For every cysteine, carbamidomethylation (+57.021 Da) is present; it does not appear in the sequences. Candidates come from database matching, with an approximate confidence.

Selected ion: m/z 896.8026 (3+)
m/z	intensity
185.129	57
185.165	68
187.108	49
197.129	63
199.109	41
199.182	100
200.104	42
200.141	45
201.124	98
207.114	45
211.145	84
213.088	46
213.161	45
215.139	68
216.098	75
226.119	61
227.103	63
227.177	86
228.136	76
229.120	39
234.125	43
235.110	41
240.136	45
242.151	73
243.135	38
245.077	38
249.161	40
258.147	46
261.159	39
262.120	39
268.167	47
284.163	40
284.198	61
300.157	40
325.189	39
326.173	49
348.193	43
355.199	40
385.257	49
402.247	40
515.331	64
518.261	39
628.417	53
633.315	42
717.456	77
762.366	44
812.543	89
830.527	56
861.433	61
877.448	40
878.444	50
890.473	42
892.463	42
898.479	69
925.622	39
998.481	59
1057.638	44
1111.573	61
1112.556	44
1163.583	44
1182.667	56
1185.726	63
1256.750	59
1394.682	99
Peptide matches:
1. VSVTCLIINFFPADIHVEWASNR - fairly confident, 90%
Modified residues: only the fixed ones
Molecular formula: C123H186N32O34S
Explained intensity: 15%
Backbone bonds with an ion: 7 of 22
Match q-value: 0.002
Order not fixed by the main ion series: V1-S2, V3-F11, P12-D14, W19-R23
Peak assignments:
633.315 → y5
762.366 → y6
861.433 → y7
998.481 → y8
1111.573 → y9
1394.682 → y12
187.108 → b2
268.167 → b3-H2O
1112.556 → b19-H2O++

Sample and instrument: Organisms in this study: Rattus norvegicus and Cavia porcellus. Experimental condition: run type: fraction series; material: cochlea (whole tissue); health: healthy; extract: SDS-PAGE in-gel trypsin digest; fraction: gel slice 4. Digest: trypsin. Fragmentation by HCD; spectra measured on Q Exactive.